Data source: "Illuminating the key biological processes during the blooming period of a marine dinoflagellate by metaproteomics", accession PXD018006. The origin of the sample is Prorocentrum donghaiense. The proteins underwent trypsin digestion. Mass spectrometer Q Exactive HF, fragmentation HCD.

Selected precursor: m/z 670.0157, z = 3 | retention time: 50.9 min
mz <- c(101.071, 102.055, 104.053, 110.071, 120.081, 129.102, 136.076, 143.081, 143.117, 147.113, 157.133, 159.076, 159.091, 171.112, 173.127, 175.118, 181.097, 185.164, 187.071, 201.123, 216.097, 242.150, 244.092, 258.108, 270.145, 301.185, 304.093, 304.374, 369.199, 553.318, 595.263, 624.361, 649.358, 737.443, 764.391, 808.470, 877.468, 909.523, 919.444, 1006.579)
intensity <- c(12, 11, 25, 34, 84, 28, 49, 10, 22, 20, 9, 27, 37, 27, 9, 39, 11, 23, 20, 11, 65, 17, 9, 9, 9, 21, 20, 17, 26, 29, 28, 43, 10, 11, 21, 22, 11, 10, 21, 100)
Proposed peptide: TGGLGEAMDGLPTALAALGHR
Conf.: 0.99
Runners-up: none close
Molecular formula: C85H142N26O28S; Theoretical neutral mass: 2007.0208 Da; Explained intensity: 57%; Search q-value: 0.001; Protein match: Granule-bound starch synthase 1, chloroplastic/amyloplastic (PCOR1329_LOCUS53679, A0ABN9V1B6); Neutral mass: 2007.025 Da; Residues whose order the peaks leave open: T1-G2, L4-L11, A17-L18, G19-H20
Explained peaks: Imm-E 102.055; Imm-M 104.053; Imm-H 110.071; int. AA 143.081; int. GL-CO 143.117; b2 159.076; int. GL 171.112; y1 175.118; int. GE 187.071; b3 216.097; int. ALG 242.150; int. GEA 258.108; int. PTA 270.145; int. MDG 304.093; y3 369.199; y5 553.318; y6 624.361; y7 737.443; y8 808.470; y9 909.523; y10 1006.579